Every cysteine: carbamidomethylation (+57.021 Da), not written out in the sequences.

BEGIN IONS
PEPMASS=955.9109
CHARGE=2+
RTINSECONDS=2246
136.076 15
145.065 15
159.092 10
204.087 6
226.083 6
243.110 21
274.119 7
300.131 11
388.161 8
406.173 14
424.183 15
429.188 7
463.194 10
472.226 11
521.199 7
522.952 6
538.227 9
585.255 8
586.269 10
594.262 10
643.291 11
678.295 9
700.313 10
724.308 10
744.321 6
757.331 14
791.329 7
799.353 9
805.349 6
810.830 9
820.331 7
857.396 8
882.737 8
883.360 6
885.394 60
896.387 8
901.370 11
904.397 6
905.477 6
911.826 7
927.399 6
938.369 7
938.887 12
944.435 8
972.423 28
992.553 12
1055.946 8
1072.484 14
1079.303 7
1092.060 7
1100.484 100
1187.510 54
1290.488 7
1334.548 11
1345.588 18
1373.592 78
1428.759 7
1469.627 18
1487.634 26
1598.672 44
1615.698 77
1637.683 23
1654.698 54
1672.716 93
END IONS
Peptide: RGSGGGGGGGGQSQSWNQGYG (confidence 0.99)
PTMs: none
Elemental formula: C76H111N29O30
Calculated mass: 1909.8052 Da
Source protein: Heterogeneous nuclear ribonucleoprotein A/B (HNRNPAB, Q99729)
Residues: 253-273
Residues whose order the peaks leave open: R1-G6, Y20-G21
Matched peaks:
136.076: Imm-Y
159.092: Imm-W
243.110: int(NQ)
274.119: int(SW)
300.131: int(NQG)
388.161: int(SWN)
406.173: y4-H2O
424.183: y4
429.188: int(WNQ)
463.194: int(NQGY)
472.226: b6
521.199: y5-NH3
538.227: y5
585.255: b15-H2O^2
586.269: b8
594.262: b15^2
643.291: b9
678.295: b16-H2O^2
700.313: b10
724.308: y6
744.321: b17^2
757.331: b11
799.353: b18-H2O^2
857.396: a12
885.394: b12
944.435: a13
972.423: b13
1072.484: a14
1100.484: b14
1187.510: b15
1373.592: b16
1469.627: b17-H2O
1487.634: b17
1598.672: b18-NH3
1615.698: b18
1654.698: b19-H2O
1672.716: b19

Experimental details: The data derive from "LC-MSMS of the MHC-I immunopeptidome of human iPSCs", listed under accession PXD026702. The sample was sourced from Homo sapiens. No protease digestion was performed before the peptides were measured. The experiment used Q Exactive HF as its mass spectrometer.